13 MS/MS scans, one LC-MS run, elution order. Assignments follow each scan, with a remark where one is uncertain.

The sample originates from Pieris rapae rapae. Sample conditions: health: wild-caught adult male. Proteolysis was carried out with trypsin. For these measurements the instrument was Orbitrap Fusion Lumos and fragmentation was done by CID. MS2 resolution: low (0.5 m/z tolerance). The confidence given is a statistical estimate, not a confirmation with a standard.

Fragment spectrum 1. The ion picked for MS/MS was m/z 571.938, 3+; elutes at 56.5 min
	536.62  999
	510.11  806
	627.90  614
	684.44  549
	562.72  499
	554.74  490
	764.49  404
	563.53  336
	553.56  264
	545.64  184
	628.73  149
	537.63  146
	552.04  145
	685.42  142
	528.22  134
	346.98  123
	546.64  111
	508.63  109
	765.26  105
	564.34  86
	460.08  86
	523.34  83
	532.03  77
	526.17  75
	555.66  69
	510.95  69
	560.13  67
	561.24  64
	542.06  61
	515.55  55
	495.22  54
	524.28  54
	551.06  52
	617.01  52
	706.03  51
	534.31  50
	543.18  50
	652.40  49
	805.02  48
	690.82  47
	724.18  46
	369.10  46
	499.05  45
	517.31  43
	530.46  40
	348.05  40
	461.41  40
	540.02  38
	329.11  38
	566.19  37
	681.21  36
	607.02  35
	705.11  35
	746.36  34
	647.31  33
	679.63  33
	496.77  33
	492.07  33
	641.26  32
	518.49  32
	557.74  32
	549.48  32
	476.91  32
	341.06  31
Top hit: DAC[Carbamidomethyl]LFDAGAPAVQHNK
Match confidence: 0.90
Cleavages seen: 5 of 15
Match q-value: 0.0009
Peak identities: 526.17 -> y4+; 554.74 -> y11++; 627.90 -> y12++; 684.44 -> y13++; 764.49 -> y14++; 346.98 -> b3+; 460.08 -> b4+; 510.11 -> b10++ or y14+++

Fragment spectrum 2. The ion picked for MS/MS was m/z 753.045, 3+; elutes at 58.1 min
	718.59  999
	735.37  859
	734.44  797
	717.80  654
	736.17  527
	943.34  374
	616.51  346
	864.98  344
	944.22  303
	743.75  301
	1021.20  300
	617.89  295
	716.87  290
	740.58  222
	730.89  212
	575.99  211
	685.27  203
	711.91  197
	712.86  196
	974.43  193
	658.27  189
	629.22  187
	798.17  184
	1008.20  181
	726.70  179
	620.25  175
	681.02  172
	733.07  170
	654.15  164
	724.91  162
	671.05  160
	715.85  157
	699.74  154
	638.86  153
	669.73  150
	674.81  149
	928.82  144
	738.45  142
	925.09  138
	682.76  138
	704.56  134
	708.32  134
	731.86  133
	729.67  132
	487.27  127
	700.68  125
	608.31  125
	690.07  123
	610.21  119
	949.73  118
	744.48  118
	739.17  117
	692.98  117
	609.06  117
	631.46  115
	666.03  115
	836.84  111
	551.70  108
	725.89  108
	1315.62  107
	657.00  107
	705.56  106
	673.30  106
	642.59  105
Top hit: SEIAKYPNAQLVWSQEEHK
Match confidence: 0.90
Cleavages seen: 6 of 18
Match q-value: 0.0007
Peak identities: 943.34 -> y7+; 642.59 -> y10++; 864.98 -> y14++; 1021.20 -> y17++; 974.43 -> b9+; 551.70 -> b10++; 608.31 -> b11++

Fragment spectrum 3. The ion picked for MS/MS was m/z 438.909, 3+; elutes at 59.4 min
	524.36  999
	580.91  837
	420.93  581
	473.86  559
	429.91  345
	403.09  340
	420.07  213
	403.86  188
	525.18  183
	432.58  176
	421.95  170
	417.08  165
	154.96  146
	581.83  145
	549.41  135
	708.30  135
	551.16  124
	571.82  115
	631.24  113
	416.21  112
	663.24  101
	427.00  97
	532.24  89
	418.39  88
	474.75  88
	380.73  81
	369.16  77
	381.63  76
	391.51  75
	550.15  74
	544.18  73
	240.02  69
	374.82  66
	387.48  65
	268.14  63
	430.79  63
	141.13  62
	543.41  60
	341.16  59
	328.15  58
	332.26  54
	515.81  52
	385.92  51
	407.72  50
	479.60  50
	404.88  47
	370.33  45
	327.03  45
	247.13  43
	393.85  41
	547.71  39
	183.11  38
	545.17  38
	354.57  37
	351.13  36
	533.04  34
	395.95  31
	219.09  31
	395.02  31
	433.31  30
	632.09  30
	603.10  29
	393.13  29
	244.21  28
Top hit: GPITGLLYTHSR
Match confidence: 0.90
Cleavages seen: 5 of 11
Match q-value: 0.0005
Peak identities: 663.24 -> y5+; 473.86 -> y8++; 524.36 -> y9++; 580.91 -> y10++; 420.07 -> y11+++; 154.96 -> b2+; 268.14 -> b3+; 369.16 -> b4+

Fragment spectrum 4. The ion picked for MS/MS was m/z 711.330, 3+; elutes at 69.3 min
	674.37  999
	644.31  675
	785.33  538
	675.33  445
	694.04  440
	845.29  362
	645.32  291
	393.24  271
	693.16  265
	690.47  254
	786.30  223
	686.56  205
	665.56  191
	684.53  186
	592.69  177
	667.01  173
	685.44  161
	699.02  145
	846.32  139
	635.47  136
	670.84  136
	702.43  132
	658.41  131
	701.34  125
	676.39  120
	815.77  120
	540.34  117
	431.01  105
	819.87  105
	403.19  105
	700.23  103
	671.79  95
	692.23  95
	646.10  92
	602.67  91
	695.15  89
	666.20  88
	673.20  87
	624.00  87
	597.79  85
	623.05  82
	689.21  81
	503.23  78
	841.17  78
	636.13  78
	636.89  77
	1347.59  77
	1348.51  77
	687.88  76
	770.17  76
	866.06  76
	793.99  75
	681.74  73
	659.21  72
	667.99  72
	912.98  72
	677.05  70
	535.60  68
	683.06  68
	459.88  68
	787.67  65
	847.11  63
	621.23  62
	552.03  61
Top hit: HGLFC[Carbamidomethyl]VMPQNYPDAVNNR
Match confidence: 0.90
Cleavages seen: 7 of 17
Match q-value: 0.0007
Peak identities: 403.19 -> y3+; 785.33 -> y7+; 393.24 -> y7++; 644.31 -> y11++; 912.98 -> y15++; 845.29 -> b7+; 535.60 -> b9++; 592.69 -> b10++; 1347.59 -> b11+; 674.37 -> b11++; 815.77 -> b14++; 635.47 -> y11-H2O++; 786.30 -> y7+ iso1; 846.32 -> b7+ iso1; 1348.51 -> b11+ iso1

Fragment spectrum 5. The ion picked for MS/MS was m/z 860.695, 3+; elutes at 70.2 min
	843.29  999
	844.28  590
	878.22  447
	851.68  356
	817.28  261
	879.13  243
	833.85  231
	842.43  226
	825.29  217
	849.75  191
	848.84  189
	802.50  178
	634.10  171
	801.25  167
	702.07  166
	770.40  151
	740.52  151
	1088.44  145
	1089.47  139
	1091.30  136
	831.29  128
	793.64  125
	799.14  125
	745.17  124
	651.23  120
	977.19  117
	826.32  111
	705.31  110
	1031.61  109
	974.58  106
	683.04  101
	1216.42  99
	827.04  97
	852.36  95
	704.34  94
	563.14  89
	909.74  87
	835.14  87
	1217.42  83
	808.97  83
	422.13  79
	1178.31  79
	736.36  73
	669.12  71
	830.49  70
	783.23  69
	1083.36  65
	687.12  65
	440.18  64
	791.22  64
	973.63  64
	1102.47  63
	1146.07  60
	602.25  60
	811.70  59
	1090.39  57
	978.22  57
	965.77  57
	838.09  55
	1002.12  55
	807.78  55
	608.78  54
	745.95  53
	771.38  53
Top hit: TGITHEEFSVDWSNVDEDNDDR
Match confidence: 0.99
Cleavages seen: 12 of 21
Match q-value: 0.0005
Peak identities: 634.10 -> y5+; 878.22 -> y7+; 977.19 -> y8+; 1091.30 -> y9+; 1178.31 -> y10+; 683.04 -> y11++; 740.52 -> y12++; 770.40 -> y19+++; 827.04 -> y21+++; 1216.42 -> b11+; 608.78 -> b11++; 702.07 -> b12++; 802.50 -> b14++; 851.68 -> b15++; 909.74 -> b16++; 1031.61 -> b18++; 1088.44 -> b19++; 1083.36 -> b10-H2O+; 745.17 -> b13++ or y6-H2O+; 843.29 -> b15-H2O++ or b15-NH3++; 879.13 -> y7+ iso1; 978.22 -> y8+ iso1; 1217.42 -> b11+ iso1

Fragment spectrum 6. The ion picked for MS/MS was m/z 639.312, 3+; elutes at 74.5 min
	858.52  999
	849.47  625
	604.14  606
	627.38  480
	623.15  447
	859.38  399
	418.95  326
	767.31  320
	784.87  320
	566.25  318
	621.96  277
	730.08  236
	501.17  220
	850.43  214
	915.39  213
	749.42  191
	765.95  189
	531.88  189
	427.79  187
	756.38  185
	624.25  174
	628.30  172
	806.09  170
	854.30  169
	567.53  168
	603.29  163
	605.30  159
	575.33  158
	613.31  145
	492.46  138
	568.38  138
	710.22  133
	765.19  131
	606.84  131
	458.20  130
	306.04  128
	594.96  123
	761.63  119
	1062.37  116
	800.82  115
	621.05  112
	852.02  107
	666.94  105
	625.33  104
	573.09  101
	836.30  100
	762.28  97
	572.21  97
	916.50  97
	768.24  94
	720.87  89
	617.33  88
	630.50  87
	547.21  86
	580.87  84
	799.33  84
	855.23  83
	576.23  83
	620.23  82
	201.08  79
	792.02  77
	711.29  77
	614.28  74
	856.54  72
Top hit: SLDAADDKVFAGSGFIM[Oxidation]R
Match confidence: 0.90
Cleavages seen: 6 of 17
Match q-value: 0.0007
Peak identities: 854.30 -> y8+; 427.79 -> y8++; 501.17 -> y9++; 730.08 -> y13++; 800.82 -> y15++; 858.52 -> y16++; 201.08 -> b2+; 1062.37 -> b10+; 531.88 -> b10++; 567.53 -> b11++; 792.02 -> y15-H2O++; 799.33 -> b8-NH3+; 630.50 -> b13-H2O++; 458.20 -> b5+ or b9++; 573.09 -> b6+ or y16+++; 915.39 -> b9+ or y17++; 855.23 -> y8+ iso1

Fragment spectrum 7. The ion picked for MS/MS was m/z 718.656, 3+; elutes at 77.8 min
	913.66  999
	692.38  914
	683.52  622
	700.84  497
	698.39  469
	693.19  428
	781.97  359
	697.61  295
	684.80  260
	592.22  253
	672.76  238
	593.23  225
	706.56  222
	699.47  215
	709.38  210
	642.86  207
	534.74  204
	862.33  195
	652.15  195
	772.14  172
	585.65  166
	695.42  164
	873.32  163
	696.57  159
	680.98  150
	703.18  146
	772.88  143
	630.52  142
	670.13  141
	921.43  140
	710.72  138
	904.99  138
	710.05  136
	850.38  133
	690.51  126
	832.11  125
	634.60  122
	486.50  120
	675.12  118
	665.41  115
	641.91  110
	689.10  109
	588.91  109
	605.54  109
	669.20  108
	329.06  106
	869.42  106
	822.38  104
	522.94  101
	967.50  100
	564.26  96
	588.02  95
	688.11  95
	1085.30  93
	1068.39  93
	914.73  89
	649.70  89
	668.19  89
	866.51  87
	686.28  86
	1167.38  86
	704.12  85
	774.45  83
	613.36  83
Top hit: AASVPWC[Carbamidomethyl]VIGDENYGEGSSR
Match confidence: 0.90
Cleavages seen: 4 of 19
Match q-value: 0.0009
Peak identities: 592.22 -> y6+; 869.42 -> y8+; 585.65 -> y11++; 913.66 -> y16++; 329.06 -> b4+; 781.97 -> b14++; 772.14 -> y14++ or b7+

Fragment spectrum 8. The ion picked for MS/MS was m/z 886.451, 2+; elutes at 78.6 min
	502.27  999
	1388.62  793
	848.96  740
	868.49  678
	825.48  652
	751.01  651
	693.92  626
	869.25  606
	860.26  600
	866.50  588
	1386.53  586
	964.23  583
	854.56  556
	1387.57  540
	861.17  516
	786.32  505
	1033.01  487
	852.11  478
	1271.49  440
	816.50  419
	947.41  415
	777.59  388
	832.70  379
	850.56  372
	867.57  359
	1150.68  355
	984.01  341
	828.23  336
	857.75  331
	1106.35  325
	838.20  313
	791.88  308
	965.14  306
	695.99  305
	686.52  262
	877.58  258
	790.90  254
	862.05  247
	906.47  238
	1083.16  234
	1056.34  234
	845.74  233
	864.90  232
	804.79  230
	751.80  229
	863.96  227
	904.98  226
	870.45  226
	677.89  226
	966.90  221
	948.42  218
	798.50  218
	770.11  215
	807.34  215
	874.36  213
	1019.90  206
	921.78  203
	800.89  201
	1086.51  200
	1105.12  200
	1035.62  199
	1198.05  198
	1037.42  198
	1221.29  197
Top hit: GDVNPNDINFAINQIK
Match confidence: 0.90
Cleavages seen: 5 of 15
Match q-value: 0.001
Peak identities: 502.27 -> y4+; 686.52 -> y6+; 947.41 -> y8+; 1386.53 -> y12+; 693.92 -> y12++; 751.01 -> y13++; 825.48 -> b8+; 1086.51 -> b10+; 807.34 -> b8-H2O+; 877.58 -> parent-H2O++; 948.42 -> y8+ iso1; 1387.57 -> y12+ iso1

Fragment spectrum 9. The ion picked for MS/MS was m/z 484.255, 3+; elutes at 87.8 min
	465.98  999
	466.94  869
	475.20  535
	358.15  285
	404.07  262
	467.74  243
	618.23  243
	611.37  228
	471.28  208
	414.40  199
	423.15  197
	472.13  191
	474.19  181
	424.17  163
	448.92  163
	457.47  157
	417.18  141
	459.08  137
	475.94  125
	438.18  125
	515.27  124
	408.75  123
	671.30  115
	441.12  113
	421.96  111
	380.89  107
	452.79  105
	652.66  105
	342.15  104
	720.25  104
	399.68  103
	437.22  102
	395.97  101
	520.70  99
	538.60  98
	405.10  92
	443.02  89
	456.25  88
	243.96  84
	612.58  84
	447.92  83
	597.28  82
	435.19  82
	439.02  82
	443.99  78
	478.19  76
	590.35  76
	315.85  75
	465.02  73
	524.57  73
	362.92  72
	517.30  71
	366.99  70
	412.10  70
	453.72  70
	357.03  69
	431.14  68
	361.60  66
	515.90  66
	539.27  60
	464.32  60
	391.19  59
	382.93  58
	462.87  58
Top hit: AGDLYSILTLDNR
Match confidence: 0.75
Competing matches: AGDLYSILTIDNR (0.20)
The I/L forms fit the peaks equally well.
Peak identities (first sequence): 404.07 -> y3+; 517.30 -> y4+; 618.23 -> y5+; 465.98 -> y8++; 243.96 -> b3+; 720.25 -> b7+; 417.18 -> b8++; 405.10 -> y3+ iso1

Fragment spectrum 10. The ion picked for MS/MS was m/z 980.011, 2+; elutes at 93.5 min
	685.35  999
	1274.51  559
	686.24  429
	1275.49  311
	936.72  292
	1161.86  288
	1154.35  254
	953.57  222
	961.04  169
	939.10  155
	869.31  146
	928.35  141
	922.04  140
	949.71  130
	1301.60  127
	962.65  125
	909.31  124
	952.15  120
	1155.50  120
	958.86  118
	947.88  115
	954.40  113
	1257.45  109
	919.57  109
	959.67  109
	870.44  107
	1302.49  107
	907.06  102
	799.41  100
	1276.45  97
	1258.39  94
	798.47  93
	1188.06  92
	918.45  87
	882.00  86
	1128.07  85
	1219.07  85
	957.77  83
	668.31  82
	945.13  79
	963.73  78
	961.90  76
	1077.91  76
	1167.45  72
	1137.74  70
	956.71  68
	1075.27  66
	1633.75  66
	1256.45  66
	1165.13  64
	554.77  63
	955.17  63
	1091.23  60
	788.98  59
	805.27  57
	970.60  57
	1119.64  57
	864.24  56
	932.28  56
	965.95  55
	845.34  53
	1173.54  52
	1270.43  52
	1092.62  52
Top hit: NVIDSEFGVDALPLNSIR
Match confidence: 0.60
Competing matches: another sequence or form (0.40)
Peak identities: 1154.35 -> y11+; 1301.60 -> y12+; 805.27 -> b7+; 961.04 -> b9+; 864.24 -> y16-H2O++; 845.34 -> b8-NH3+; 961.90 -> b9+ iso1; 1155.50 -> y11+ iso1; 1302.49 -> y12+ iso1

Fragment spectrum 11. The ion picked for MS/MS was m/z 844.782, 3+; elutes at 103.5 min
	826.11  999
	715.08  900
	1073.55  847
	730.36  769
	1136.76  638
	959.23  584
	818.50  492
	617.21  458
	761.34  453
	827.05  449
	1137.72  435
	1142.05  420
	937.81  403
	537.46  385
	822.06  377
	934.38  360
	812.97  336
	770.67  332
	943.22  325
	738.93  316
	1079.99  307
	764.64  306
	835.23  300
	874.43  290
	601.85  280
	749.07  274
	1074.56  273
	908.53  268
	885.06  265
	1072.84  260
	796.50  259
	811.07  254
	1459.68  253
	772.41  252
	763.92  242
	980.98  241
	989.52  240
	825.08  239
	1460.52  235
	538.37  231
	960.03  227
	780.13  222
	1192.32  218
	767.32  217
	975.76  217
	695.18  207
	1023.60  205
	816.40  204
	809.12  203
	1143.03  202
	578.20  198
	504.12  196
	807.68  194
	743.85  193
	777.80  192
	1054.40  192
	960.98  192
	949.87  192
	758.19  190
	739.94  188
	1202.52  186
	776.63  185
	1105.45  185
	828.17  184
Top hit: FLLDKFPGADPEEPFVILTEVR
Match confidence: 0.99
Cleavages seen: 9 of 21
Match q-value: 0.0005
Peak identities: 504.12 -> y4+; 730.36 -> y6+; 1073.55 -> y9+; 537.46 -> y9++; 1202.52 -> y10+; 715.08 -> y12++; 772.41 -> y13++; 885.06 -> y16++; 1079.99 -> y19++; 1136.76 -> y20++; 758.19 -> y20+++; 989.52 -> b9+; 1459.68 -> b13+; 617.21 -> y5+ or b5+; 1074.56 -> y9+ iso1; 1460.52 -> b13+ iso1

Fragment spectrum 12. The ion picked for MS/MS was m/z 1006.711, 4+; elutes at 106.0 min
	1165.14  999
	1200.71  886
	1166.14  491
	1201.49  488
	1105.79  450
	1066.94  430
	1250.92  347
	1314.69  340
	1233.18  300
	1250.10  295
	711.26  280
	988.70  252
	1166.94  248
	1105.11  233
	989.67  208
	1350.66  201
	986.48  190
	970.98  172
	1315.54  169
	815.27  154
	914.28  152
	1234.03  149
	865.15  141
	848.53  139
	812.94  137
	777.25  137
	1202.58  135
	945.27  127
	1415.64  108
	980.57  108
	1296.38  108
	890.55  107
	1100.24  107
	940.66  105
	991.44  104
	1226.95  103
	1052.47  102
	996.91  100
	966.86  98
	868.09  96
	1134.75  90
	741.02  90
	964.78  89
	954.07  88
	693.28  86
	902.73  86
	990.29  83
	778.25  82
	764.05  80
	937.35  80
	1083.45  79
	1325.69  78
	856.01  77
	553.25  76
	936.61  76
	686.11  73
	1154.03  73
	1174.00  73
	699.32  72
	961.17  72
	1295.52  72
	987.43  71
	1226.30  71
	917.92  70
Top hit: QSIPVSVDPC[Carbamidomethyl]IEAEVAPIEYSFHEGWMFC[Carbamidomethyl]LGNGER
Match confidence: 0.90
Cleavages seen: 7 of 34
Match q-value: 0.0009
Peak identities: 1165.14 -> y19++; 777.25 -> y19+++; 1200.71 -> y20++; 1250.10 -> y21++; 1314.69 -> y22++; 1066.94 -> y27+++; 711.26 -> b7+; 1325.69 -> b12+

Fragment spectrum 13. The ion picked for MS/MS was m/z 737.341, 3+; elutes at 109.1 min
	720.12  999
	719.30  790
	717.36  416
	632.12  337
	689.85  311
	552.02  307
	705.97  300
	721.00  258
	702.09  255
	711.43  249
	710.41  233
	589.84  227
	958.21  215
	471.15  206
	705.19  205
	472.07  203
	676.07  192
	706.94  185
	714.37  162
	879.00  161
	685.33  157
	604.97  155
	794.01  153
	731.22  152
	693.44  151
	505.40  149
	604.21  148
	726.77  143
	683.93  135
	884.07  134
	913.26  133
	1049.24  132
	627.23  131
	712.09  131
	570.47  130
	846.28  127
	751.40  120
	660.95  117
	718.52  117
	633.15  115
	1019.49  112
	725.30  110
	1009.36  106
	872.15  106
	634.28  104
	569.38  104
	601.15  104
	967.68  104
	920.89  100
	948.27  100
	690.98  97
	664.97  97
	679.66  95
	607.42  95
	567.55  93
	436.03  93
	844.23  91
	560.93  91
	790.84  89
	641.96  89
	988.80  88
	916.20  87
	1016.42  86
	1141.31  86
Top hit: IYDELC[Carbamidomethyl]YLMYDVQDLTR
Match confidence: 0.90
Cleavages seen: 5 of 16
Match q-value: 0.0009
Peak identities: 632.12 -> y5+; 731.22 -> y6+; 846.28 -> y7+; 1009.36 -> y8+; 505.40 -> y8++; 627.23 -> y10++; 601.15 -> b9++; 967.68 -> b15++ or y15++; 633.15 -> y5+ iso1